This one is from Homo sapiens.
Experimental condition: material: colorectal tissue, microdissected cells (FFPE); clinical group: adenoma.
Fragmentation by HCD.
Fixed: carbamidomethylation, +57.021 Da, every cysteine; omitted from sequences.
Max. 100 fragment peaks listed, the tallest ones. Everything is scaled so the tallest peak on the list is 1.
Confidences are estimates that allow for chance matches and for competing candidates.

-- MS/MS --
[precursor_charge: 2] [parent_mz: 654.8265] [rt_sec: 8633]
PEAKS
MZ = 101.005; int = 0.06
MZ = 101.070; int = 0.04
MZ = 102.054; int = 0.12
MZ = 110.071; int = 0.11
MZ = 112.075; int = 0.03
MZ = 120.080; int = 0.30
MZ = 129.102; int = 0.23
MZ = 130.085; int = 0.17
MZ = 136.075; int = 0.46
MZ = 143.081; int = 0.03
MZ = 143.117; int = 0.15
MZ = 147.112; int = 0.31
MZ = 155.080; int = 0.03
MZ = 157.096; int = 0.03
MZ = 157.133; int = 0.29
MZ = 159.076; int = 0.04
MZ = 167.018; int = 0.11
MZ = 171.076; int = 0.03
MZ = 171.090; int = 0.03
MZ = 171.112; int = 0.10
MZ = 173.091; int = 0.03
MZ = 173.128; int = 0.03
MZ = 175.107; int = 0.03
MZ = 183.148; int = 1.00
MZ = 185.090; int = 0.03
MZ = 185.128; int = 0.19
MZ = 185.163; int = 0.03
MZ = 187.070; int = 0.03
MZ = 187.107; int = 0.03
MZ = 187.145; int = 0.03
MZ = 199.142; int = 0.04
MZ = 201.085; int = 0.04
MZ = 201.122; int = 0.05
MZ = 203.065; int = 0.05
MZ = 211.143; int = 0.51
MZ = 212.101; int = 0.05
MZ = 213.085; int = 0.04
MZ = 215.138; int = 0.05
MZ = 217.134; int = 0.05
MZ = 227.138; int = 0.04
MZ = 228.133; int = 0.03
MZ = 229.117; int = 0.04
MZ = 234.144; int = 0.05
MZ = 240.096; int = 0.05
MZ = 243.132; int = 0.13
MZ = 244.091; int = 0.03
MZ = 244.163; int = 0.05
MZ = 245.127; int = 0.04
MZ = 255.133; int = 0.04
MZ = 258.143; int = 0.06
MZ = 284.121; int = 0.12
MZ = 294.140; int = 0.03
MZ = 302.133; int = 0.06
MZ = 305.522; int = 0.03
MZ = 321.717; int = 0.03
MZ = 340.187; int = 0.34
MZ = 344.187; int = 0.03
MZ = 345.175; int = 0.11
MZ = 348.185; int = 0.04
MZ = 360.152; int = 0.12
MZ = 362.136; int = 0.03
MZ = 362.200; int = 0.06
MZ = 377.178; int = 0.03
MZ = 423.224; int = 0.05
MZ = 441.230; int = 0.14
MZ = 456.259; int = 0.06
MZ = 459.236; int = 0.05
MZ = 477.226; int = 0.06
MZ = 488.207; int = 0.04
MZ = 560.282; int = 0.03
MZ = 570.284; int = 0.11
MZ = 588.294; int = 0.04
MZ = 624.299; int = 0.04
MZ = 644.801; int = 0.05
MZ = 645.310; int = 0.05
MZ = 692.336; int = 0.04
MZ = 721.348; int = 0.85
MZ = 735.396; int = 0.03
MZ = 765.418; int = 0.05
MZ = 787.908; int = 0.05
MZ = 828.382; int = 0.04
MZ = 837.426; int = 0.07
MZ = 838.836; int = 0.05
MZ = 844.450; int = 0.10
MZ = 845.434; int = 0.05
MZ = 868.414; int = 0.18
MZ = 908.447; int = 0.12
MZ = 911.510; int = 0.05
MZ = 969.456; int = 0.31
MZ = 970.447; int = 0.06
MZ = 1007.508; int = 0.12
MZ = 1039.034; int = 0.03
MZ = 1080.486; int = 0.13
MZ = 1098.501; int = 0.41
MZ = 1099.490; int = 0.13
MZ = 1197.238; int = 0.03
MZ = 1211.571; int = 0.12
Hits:
- PLETFPFDQSK [almost certain, 99%]
Theoretical neutral mass: 1307.6398 Da
Bonds covered: 10 of 10
Species: Homo sapiens
Neutral mass: 1307.638 Da
Order taken from the database: none
Peak labels:
101.070	imm(Q)
102.054	imm(E)
120.080	imm(F)
129.102	y1-H2O
130.085	y1-NH3
147.112	y1
183.148	a2
211.143	b2
215.138	internal LE-CO
234.144	y2
243.132	internal LE
244.091	internal DQ
245.127	internal FP
340.187	b3
344.187	y3-H2O
345.175	y3-NH3
360.152	internal PFD
362.200	y3
423.224	b4-H2O
441.230	b4
477.226	y4
488.207	internal PFDQ
570.284	b5-H2O
588.294	b5
624.299	y5
721.348	y6
868.414	y7
969.456	y8
1080.486	y9-H2O
1098.501	y9
1211.571	y10